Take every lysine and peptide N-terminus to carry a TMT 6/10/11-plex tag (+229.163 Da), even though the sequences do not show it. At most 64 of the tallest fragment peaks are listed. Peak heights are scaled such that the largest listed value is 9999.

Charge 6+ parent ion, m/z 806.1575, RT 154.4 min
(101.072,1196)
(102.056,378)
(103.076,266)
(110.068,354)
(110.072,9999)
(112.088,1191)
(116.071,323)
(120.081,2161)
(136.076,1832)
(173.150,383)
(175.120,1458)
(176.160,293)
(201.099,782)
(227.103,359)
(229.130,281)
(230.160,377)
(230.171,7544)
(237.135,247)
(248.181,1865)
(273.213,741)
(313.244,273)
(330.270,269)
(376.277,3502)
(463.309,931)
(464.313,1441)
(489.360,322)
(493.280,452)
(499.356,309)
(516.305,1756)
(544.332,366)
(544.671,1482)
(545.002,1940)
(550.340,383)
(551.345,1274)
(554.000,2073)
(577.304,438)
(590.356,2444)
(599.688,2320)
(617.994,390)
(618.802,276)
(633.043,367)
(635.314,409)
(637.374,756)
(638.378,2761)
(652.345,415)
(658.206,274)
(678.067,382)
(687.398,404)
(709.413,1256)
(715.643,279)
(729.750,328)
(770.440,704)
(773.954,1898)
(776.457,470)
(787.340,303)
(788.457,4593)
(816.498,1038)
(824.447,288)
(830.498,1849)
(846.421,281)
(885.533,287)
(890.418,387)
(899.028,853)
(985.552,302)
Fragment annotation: no assignments
Rank 1: not identified
Neutral mass: 4830.901 Da

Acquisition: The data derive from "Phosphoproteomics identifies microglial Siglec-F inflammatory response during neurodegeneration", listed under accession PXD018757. The sample is from Mus musculus. Sample conditions: method: TMT labelled, phosphopeptide enrichment, LC-MS/MS. The proteins were cleaved with trypsin. Fragmentation mode: HCD.